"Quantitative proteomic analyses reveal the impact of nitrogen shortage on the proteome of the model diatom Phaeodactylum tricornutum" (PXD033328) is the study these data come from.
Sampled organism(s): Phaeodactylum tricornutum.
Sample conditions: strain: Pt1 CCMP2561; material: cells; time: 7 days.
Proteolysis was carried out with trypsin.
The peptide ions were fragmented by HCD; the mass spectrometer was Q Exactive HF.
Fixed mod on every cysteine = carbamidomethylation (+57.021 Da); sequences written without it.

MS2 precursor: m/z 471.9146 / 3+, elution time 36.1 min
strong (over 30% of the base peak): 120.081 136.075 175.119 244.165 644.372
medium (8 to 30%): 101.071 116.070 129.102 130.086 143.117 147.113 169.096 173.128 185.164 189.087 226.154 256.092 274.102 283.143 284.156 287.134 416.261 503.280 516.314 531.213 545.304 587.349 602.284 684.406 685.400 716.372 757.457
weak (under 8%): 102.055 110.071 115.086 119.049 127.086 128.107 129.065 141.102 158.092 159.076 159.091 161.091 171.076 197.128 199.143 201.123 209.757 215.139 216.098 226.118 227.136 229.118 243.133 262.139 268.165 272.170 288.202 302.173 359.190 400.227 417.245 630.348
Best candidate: TGQSQLDPAVIER, firm, 99%
Modifications: none
Elemental formula: C59H100N18O22
Monoisotopic mass: 1412.7260 Da
Mass error: -2.8 ppm
Intensity explained: 17%
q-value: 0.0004
Protein: Uncharacterized protein (PTTT1_LOCUS15413, A0A8J9TA02)
Taxon: Phaeodactylum tricornutum
Matched peaks:
175.119 → y1
516.314 → y4
684.406 → y6
587.349 → y5
101.071 → Q immonium
287.134 → b3
417.245 → y3
158.092 → y1-NH3
159.076 → b2
102.055 → E immonium